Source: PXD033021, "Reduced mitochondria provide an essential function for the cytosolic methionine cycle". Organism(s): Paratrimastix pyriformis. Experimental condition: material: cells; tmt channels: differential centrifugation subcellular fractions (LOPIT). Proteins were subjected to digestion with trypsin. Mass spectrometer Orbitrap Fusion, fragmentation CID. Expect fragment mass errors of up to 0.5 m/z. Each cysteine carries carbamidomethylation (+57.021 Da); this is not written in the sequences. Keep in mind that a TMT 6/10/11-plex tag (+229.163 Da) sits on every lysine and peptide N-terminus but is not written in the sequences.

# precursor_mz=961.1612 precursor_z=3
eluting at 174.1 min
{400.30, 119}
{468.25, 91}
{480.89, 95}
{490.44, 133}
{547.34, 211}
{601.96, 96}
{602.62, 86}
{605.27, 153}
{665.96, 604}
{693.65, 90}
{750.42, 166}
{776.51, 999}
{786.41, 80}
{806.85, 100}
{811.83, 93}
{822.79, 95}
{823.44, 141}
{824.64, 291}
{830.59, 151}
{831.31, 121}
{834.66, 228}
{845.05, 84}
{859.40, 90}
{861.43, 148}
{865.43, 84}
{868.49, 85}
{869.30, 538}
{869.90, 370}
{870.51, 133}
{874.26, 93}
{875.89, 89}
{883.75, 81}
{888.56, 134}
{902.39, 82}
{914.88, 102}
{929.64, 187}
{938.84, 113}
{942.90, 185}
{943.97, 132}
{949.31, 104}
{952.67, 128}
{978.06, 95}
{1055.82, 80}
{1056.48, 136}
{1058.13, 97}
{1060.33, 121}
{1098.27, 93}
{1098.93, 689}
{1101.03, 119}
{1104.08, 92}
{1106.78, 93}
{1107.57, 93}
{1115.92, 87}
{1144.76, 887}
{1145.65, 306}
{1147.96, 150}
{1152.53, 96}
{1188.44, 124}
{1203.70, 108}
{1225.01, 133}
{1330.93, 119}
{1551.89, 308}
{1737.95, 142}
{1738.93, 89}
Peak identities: 490.44: y3+ | 750.42: y5+ | 480.89: y7++ | 1144.76: y9+ | 1330.93: y10+ | 665.96: y10++ | 1056.48: b7+ | 1203.70: b8+ | 1551.89: b11+ | 776.51: b11++ | 1737.95: b12+ | 869.30: b12++ | 952.67: b14-H2O++ | 602.62: b3+ or b8++ | 1145.65: y9+ 13C | 1738.93: b12+ 13C
Top candidate: QEDAYGYFSNFWPSPIFLGGK, probability 90%
Calculated mass: 2880.4529 Da | Precursor mass error: +3.1 ppm | Backbone bonds with an ion: 7 of 20 | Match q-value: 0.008 | Protein's organism: Paratrimastix pyriformis | Measured neutral mass: 2880.462 Da